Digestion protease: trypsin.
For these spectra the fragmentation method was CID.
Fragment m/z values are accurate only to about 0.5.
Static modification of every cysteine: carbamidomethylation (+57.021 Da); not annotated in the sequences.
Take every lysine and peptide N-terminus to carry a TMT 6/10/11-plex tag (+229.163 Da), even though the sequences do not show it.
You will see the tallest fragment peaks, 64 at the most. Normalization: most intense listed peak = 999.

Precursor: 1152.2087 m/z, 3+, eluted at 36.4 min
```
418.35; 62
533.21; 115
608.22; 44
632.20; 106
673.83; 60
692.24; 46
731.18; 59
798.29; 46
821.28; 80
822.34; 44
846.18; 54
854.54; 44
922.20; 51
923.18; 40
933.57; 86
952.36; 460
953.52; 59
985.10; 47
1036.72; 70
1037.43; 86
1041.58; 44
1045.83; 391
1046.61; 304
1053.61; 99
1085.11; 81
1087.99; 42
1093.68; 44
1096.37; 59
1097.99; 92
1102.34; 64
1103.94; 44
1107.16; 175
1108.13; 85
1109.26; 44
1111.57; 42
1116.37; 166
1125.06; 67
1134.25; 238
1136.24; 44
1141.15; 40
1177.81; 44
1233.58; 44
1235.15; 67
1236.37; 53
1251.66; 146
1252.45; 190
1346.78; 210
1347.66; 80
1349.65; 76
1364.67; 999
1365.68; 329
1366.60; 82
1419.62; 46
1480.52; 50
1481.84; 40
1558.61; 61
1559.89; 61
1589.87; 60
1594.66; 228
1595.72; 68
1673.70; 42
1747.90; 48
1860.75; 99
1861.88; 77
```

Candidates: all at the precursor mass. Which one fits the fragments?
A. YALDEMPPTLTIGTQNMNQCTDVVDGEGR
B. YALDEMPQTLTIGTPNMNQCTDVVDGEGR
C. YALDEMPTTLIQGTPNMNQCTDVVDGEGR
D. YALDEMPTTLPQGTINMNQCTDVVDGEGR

Which one? D, YALDEMPTTLPQGTINMNQCTDVVDGEGR. b and y ions matched: 16 for A, 17 for B, 20 for C and 24 for D.

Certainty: almost certain
Interpreted peaks:
533.21 → y5
632.20 → y6
731.18 → y7
846.18 → y8
1107.16 → y10
1349.65 → y12
1480.52 → y13
1594.66 → y14
854.54 → y15^2
933.57 → y17^2
1045.83 → y19^2
1102.34 → y20^2
1252.45 → y23^2
692.24 → b4
821.28 → b5
952.36 → b6
1251.66 → b9
1364.67 → b10
1589.87 → b12
1747.90 → b14
1860.75 → b15
1053.61 → b17^2
1233.58 → b9-H2O
1346.78 → b10-H2O
1037.43 → y19-NH3^2 or y19-H2O^2
822.34 → b5 M+1
953.52 → b6 M+1
1108.13 → y10 M+1
1347.66 → b10-H2O M+1
1365.68 → b10 M+1
1595.72 → y14 M+1
1861.88 → b15 M+1